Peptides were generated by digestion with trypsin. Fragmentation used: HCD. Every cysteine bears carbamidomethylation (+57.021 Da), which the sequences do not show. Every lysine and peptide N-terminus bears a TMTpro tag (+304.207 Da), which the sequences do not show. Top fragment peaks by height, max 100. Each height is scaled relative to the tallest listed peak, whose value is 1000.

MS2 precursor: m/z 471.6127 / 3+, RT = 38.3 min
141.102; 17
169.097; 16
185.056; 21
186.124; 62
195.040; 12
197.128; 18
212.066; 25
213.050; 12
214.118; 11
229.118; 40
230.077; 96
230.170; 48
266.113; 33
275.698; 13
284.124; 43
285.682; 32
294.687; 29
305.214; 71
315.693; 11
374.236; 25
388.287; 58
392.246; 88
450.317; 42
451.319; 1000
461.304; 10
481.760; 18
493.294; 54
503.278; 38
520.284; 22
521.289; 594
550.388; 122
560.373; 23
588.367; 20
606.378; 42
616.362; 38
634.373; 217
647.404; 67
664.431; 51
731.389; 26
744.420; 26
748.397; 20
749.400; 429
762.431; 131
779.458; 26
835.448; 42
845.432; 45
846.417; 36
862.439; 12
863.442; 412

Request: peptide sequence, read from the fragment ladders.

Precursor at m/z 471.6127 and 3+, hence neutral mass 1411.816 Da.

Beginning at water plus a proton (19.018), read the y ions from the C-terminus:
y1 451.319: +432.301 = K(+304.21)
y2 550.388: +99.069 = V
y3 664.431: +114.043 = N
y4 779.458: +115.027 = D
Final y -> MH+: 633.37 = a gap, not read here

b series, reading in from the N-terminus, initial value a proton (1.007):
b1 392.246: +391.239 = S with the terminal +304.21
b2 521.289: +129.043 = E
b3 634.373: +113.084 = L/I
b4 749.400: +115.027 = D
b5 863.442: +114.042 = N
The last b ion falls 531.37 short of MH+ minus water, which corresponds to tentatively K(+304.21) + V, order unknown

The matched peptide is SEIDNVK, calculated mass 1411.817 Da. The steps do not tell L from I, so the letters chosen there are not shown by the ladders.

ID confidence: firm, 99%
Matched peaks:
mz,ion
451.319,y1+
550.388,y2+
275.698,y2++
664.431,y3+
779.458,y4+
392.246,b1+
521.289,b2+
634.373,b3+
749.400,b4+
863.442,b5+
647.404,y3-NH3+
762.431,y4-NH3+
503.278,b2-H2O+
616.362,b3-H2O+
731.389,b4-H2O+
845.432,b5-H2O+
846.417,b5-NH3+
493.294,a2+
606.378,a3+
835.448,a5+
186.124,int. NV-CO
214.118,int. NV
229.118,int. ID
230.077,int. DN
305.214,tag ion